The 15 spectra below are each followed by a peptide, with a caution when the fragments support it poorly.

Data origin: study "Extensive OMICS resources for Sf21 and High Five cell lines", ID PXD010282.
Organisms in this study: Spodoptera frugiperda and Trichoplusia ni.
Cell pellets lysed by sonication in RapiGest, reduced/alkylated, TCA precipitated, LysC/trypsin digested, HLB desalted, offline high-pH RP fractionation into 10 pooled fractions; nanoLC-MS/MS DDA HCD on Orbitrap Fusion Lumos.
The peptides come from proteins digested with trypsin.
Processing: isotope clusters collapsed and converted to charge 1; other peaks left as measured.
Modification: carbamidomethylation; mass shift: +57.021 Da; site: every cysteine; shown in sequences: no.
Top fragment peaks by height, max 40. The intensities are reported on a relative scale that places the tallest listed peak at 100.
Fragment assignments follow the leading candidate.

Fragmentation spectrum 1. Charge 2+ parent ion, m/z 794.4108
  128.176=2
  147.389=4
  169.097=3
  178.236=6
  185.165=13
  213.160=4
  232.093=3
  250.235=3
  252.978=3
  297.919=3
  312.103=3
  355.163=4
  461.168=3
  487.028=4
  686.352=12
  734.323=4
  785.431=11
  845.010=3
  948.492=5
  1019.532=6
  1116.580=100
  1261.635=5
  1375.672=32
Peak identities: 169.097 (internal PA), 185.165 (a2), 213.160 (b2), 686.352 (y6), 785.431 (y7), 948.492 (y8), 1019.532 (y9), 1116.580 (y10), 1375.672 (y13)
Matches:
#1 LVDGSPAYVATHTTR [fairly confident]
Molecular formula: C69H110N20O23 | Monoisotopic mass: 1586.8053 Da | Share of listed intensity explained: 79%

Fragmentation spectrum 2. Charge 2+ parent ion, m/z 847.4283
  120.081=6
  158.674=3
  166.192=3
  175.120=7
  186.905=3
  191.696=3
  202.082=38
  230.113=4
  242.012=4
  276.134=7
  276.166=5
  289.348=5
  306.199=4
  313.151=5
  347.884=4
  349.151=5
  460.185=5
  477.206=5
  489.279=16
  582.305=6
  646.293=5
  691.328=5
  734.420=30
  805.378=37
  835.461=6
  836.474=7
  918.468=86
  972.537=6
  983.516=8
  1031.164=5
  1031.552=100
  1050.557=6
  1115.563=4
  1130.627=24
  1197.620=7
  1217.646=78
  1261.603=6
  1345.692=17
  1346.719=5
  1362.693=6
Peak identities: 120.081 (immonium F), 175.120 (y1), 202.082 (b2), 276.134 (internal FQ), 349.151 (b3), 460.185 (b4-NH3), 477.206 (b4), 489.279 (y4), 646.293 (b6-NH3), 691.328 (y6), 805.378 (y7), 918.468 (y8), 1031.552 (y9), 1130.627 (y10), 1217.646 (y11), 1345.692 (y12)
Matches:
#1 SNFQSVIINSN[Deamidated]NSLR [fairly confident]
Molecular formula: C71H116N22O26 | Monoisotopic mass: 1692.8431 Da | Share of listed intensity explained: 75%

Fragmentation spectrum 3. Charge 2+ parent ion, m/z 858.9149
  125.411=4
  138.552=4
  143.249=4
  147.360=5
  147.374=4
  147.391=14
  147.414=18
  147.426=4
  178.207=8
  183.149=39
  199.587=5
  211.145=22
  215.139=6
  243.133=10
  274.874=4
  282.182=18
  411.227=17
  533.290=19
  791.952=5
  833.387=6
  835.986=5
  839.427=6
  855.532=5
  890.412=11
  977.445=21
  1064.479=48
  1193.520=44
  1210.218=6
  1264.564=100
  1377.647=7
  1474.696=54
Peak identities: 183.149 (internal PI-CO), 211.145 (internal PI), 215.139 (a2), 243.133 (b2), 282.182 (internal PIA), 411.227 (internal EPIA), 533.290 (y5), 833.387 (y8), 890.412 (y9), 977.445 (y10), 1064.479 (y11), 1193.520 (y12), 1264.564 (y13), 1377.647 (y14), 1474.696 (y15)
Matches:
#1 LEPIAESSGANN[Deamidated]GAMVR [fairly confident]
Molecular formula: C70H117N21O27S | Monoisotopic mass: 1715.8148 Da | Share of listed intensity explained: 81%

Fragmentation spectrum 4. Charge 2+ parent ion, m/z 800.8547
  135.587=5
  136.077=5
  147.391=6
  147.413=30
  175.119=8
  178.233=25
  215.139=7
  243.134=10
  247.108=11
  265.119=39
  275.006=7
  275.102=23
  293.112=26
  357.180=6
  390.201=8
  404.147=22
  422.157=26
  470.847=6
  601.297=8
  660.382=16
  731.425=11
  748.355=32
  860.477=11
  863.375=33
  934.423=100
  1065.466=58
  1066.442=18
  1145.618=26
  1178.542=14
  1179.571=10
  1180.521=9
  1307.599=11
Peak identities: 136.077 (immonium Y), 175.119 (y1), 215.139 (internal EL-CO), 243.134 (internal EL), 265.119 (a2), 275.102 (b2-H2O), 293.112 (b2), 404.147 (b3-H2O), 422.157 (b3), 601.297 (y5), 748.355 (y6), 863.375 (y7), 934.423 (y8), 1065.466 (y9), 1178.542 (y10), 1307.599 (y11)
Matches:
#1 EYELMADFMSHAR isolated at M+1 [confident]
Molecular formula: C69H102N18O22S2 | Monoisotopic mass: 1598.6857 Da | Share of listed intensity explained: 67%

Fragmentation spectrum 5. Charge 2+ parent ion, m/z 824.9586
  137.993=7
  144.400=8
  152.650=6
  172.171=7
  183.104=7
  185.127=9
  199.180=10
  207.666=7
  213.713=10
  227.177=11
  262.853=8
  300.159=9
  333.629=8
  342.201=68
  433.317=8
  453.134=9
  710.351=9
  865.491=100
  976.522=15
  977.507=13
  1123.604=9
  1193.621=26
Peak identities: 185.127 (internal IA), 199.180 (a2), 227.177 (b2), 342.201 (b3), 865.491 (y8), 976.522 (y9-NH3), 1193.621 (y11)
Matches:
#1 LLDIAEQPATHAQIK isolated at M+1 [fairly confident]
Molecular formula: C73H122N20O23 | Monoisotopic mass: 1646.8992 Da | Share of listed intensity explained: 66%

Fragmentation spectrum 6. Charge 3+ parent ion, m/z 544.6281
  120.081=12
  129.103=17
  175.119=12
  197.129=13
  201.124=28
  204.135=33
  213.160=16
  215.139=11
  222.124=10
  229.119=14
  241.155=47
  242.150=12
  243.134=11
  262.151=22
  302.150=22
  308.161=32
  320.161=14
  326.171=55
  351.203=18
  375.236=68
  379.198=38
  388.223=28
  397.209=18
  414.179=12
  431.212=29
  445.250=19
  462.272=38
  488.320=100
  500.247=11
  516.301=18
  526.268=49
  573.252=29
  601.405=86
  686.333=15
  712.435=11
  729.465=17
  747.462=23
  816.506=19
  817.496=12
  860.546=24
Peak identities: 175.119 (y1), 262.151 (y2), 375.236 (y3), 488.320 (y4), 573.252 (b5), 601.405 (y5), 686.333 (b6), 712.435 (y6-NH3), 729.465 (y6)
Matches:
#1 SDLQELESQLLLSR isolated at M+1 [confident]
Molecular formula: C69H119N19O26 | Monoisotopic mass: 1629.8574 Da | Share of listed intensity explained: 34%

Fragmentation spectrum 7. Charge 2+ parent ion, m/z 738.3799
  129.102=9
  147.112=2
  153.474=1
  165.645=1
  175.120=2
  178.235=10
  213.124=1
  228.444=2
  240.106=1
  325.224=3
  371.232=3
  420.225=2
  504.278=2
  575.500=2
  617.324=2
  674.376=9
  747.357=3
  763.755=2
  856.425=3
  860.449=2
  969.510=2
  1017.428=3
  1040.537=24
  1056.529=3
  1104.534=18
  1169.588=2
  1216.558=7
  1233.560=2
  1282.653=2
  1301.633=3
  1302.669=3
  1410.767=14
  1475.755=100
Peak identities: 175.120 (y1), 371.232 (b3), 420.225 (b7-NH3^2+), 504.278 (y4), 747.357 (y6), 860.449 (y7), 1040.537 (y9-CH4SO), 1104.534 (y9), 1169.588 (y10-CH4SO), 1216.558 (y10-NH3), 1233.560 (y10), 1282.653 (b11-H2O)
Matches:
#1 KIEPM[Oxidation]IQDISER isolated at M+1 [fairly confident]
#2 LEAARDEALSCLK [doubtful]
Another sequence also explains some of the peaks.
Molecular formula: C62H107N17O22S | Monoisotopic mass: 1473.7497 Da | Share of listed intensity explained: 28%

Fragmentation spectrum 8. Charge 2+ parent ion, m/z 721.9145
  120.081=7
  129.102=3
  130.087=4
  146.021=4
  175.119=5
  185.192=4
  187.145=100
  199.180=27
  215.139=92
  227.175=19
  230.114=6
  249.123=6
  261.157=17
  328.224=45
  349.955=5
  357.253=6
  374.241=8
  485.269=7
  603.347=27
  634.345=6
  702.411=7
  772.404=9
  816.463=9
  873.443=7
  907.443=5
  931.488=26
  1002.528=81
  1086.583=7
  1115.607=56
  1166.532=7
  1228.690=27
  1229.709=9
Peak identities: 129.102 (y1-H2O), 130.087 (y1-NH3), 187.145 (a2), 199.180 (internal IL-CO), 215.139 (b2), 227.175 (internal IL), 230.114 (internal TQ), 261.157 (y2), 328.224 (b3), 374.241 (y3), 485.269 (y4-NH3), 603.347 (y5), 702.411 (y6), 816.463 (y7), 931.488 (y8), 1002.528 (y9), 1115.607 (y10), 1228.690 (y11)
Matches:
#1 TILIAN[Deamidated]NVTQINK [fairly confident]
#2 TILIANN[Deamidated]VTQINK [doubtful]
These differ only in where the modification sits.
Molecular formula: C63H111N17O21 | Monoisotopic mass: 1441.8140 Da | Share of listed intensity explained: 87%

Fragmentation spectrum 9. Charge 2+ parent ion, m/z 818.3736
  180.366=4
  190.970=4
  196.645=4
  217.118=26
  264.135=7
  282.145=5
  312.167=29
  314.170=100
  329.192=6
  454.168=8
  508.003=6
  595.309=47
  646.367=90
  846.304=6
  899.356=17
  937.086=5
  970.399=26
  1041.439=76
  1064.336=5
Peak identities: 217.118 (y2), 264.135 (internal PPS-H2O), 282.145 (internal PPS), 314.170 (y3), 454.168 (b4), 595.309 (y6), 899.356 (b8), 970.399 (b9), 1041.439 (b10)
Matches:
#1 N[Deamidated]SNHPYNAAAPPSPPT [tentative]
#2 NSN[Deamidated]HPYNAAAPPSPPT [tentative]
These differ only in where the modification sits.

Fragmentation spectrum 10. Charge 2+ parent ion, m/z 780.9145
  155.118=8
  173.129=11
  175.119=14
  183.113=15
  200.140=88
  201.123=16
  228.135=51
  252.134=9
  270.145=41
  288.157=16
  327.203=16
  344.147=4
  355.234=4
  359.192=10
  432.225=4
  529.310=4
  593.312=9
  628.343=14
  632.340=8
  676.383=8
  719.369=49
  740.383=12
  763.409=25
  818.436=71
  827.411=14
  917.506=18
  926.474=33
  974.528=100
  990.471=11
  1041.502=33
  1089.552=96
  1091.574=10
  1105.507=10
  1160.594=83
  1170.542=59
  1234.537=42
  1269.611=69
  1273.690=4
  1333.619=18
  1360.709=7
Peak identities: 173.129 (a2), 175.119 (y1), 183.113 (b2-H2O), 201.123 (b2), 270.145 (b3-H2O), 288.157 (b3), 359.192 (internal SSLA), 432.225 (y3), 628.343 (y12-H2O^2+), 632.340 (y5), 719.369 (y6), 818.436 (y7), 917.506 (y8), 974.528 (y9), 1089.552 (y10), 1160.594 (y11), 1273.690 (y12), 1360.709 (y13)
Matches:
#1 LSSLAN[Deamidated]GVVSSIQER [confident]
Molecular formula: C65H113N19O25 | Monoisotopic mass: 1559.8155 Da | Share of listed intensity explained: 52%

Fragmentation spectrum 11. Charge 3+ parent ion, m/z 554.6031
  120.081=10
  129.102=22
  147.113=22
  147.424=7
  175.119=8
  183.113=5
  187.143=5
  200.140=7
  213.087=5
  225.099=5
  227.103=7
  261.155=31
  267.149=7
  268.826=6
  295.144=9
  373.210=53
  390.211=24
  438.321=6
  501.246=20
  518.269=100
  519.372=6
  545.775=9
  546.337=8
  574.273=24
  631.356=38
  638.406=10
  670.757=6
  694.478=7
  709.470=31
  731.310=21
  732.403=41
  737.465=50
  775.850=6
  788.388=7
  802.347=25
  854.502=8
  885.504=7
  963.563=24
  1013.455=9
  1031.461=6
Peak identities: 120.081 (immonium F), 175.119 (y1), 390.211 (y3), 501.246 (y4-NH3), 518.269 (y4), 631.356 (y5), 731.310 (b5), 732.403 (y6), 802.347 (b6), 1031.461 (b8)
Matches:
#1 KYEM[Dioxidation]FAQTLQQSR [fairly confident]
Molecular formula: C71H112N20O24S | Monoisotopic mass: 1660.7879 Da | Share of listed intensity explained: 42%

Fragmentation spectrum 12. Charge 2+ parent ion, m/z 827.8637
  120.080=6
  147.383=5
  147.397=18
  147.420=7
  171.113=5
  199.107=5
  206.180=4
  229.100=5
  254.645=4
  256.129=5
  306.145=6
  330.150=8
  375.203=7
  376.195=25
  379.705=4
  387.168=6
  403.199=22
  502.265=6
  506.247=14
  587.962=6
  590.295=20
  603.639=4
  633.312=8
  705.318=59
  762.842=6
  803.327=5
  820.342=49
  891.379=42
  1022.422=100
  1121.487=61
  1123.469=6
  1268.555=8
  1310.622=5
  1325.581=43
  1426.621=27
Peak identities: 120.080 (immonium F), 171.113 (internal PT-CO), 199.107 (internal PT), 229.100 (b2), 256.129 (internal PTG), 306.145 (internal TGF), 330.150 (b3), 376.195 (y3), 387.168 (b4), 403.199 (internal PTGF), 502.265 (internal PTGFV), 590.295 (y5), 633.312 (b6), 705.318 (y6), 803.327 (y7-NH3), 820.342 (y7), 891.379 (y8), 1022.422 (y9), 1121.487 (y10), 1268.555 (y11), 1325.581 (y12), 1426.621 (y13)
Matches:
#1 MPTGFVMAN[Deamidated]DVDNSR [confident]
Molecular formula: C68H107N19O25S2 | Monoisotopic mass: 1653.7127 Da | Share of listed intensity explained: 85%

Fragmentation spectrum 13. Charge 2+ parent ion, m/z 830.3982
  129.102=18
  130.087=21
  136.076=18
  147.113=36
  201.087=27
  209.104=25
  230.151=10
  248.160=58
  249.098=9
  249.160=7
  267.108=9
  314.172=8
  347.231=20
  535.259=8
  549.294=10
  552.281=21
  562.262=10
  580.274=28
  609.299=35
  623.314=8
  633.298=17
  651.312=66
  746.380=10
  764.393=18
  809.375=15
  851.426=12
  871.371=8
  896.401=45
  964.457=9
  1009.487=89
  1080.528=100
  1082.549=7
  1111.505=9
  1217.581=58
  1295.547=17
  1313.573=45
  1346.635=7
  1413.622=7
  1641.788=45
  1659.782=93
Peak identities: 129.102 (y1-H2O), 130.087 (y1-NH3), 147.113 (y1), 201.087 (b2), 209.104 (internal HA), 230.151 (y2-H2O), 248.160 (y2), 249.098 (internal EH-H2O), 267.108 (internal EH), 314.172 (b3), 347.231 (y3), 549.294 (y5), 552.281 (a5), 562.262 (b5-H2O), 580.274 (b5), 609.299 (y11^2+), 623.314 (a6), 633.298 (b6-H2O), 651.312 (b6), 746.380 (b7-H2O), 764.393 (b7), 809.375 (y7), 851.426 (b8), 896.401 (y8), 964.457 (b9-H2O), 1009.487 (y9), 1080.528 (y10), 1111.505 (b10), 1217.581 (y11), 1295.547 (b12-H2O), 1313.573 (b12), 1346.635 (y12)
Matches:
#1 EALEHALSMESDVTK [confident]
Molecular formula: C69H114N18O27S | Monoisotopic mass: 1658.7822 Da | Share of listed intensity explained: 82%

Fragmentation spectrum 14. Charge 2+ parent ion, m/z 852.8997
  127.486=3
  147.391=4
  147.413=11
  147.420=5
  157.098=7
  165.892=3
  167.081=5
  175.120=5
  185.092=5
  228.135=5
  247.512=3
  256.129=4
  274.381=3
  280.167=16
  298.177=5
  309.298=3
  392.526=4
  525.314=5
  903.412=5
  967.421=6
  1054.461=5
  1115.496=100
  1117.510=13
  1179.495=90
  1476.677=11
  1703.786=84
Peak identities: 157.098 (b2), 175.120 (y1), 228.135 (b3), 256.129 (internal APS), 280.167 (internal PSL-H2O), 298.177 (internal PSL), 967.421 (y8), 1115.496 (y10-CH4SO), 1179.495 (y10), 1476.677 (y13)
Matches:
#1 VGAPSLPDSCM[Oxidation]PLGMR isolated at M+1 [tentative]
#2 VGAPSLPDSCMPLGM[Oxidation]R isolated at M+1 [doubtful]
These differ only in where the modification sits.

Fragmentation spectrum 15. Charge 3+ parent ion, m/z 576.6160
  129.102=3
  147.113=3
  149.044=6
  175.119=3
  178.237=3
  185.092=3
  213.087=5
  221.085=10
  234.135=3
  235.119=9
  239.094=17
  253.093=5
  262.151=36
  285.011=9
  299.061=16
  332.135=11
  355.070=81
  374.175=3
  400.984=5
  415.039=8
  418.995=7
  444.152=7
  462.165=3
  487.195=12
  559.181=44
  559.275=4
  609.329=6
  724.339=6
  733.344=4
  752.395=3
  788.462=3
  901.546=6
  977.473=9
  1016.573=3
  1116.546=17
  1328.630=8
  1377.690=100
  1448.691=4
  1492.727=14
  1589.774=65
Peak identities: 175.119 (y1), 185.092 (internal SP), 213.087 (internal PD), 235.119 (b2), 262.151 (y2), 332.135 (b3-H2O), 724.339 (b13-H2O^2+), 733.344 (y7), 977.473 (y9), 1116.546 (y10-NH3), 1377.690 (y12), 1492.727 (y13), 1589.774 (y14)
Matches:
#1 HPDPFRPFASPTDSR isolated at M+1 [confident]
Molecular formula: C77H111N23O23 | Monoisotopic mass: 1725.8223 Da | Share of listed intensity explained: 50%